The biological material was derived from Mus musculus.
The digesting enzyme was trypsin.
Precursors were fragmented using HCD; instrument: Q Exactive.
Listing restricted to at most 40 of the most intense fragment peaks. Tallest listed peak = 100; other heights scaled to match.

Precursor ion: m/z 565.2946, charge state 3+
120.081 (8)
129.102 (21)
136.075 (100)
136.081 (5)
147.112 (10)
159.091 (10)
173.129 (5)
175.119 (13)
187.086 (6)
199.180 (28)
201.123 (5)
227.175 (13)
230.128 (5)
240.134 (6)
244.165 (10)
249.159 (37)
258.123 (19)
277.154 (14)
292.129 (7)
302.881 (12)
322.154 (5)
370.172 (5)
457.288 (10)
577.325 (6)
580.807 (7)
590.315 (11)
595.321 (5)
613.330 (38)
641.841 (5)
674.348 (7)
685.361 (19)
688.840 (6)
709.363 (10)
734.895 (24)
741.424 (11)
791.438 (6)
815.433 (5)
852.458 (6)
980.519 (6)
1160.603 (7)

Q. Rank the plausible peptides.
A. YLAWYQQKPGQSPK
Reliability: 99%

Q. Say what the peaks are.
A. {"y1": 147.112, "y2": 244.165, "y4(2+)": 230.128, "y6": 613.330, "y7": 741.424, "y10": 1160.603, "y10(2+)": 580.807, "y12(2+)": 709.363, "b2": 277.154, "y1-18": 129.102, "y6-18": 595.321, "y8-17": 852.458, "y9-17": 980.519, "a2": 249.159, "int. AW": 258.123, "int. YQ": 292.129, "int. PGQS": 370.172, "imm Y": 136.075, "imm W": 159.091}

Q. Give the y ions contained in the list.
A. y1, y2, y4, y6, y7, y10 and y12.

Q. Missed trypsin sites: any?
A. There are none.